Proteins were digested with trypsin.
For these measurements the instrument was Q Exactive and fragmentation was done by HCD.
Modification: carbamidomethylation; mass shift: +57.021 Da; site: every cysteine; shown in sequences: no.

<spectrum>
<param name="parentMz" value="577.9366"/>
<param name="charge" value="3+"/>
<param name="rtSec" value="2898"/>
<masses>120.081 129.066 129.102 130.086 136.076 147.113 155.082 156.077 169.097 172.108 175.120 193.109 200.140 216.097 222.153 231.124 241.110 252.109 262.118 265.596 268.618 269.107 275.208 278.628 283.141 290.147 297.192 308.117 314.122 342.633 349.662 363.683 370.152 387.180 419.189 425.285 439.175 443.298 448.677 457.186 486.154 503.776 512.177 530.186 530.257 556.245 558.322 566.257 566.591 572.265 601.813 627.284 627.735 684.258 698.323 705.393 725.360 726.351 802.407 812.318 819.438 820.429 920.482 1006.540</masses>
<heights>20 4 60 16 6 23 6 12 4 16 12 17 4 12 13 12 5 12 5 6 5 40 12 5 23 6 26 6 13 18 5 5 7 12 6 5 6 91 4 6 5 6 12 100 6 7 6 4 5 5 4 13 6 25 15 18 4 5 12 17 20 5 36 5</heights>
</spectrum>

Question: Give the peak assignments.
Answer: 147.11 -> y1 +K, 275.21 -> y2 +K, 443.30 -> y4 +PA, 222.15 -> y4++, 558.32 -> y5 +D, 705.39 -> y6 +F, 819.44 -> y7 +N, 920.48 -> y8 +T, 601.81 -> y11++ +PGQ, 269.11 -> b2 +HM, 370.15 -> b3 +T, 530.19 -> b4 +C, 265.60 -> b4++, 314.12 -> b5++ +P, 684.26 -> b6 +G, 342.63 -> b6++, 812.32 -> b7 +Q, 457.19 -> b8++ +T, 129.10 -> y1-H2O, 130.09 -> y1-NH3, 425.29 -> y4-H2O, 802.41 -> y7-NH3, 512.18 -> b4-H2O, 448.68 -> b8-NH3++, 241.11 -> a2, 572.27 -> precursor-NH3+++, 155.08 -> internal-PG, 169.10 -> internal-PA, 200.14 -> internal-AK, 216.10 -> internal-TN, 262.12 -> internal-NF, 283.14 -> internal-PGQ, 297.19 -> internal-PAK, 120.08 -> immonium F

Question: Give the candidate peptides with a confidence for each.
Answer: {"HMTCPGQTNFDPAKK": 0.99}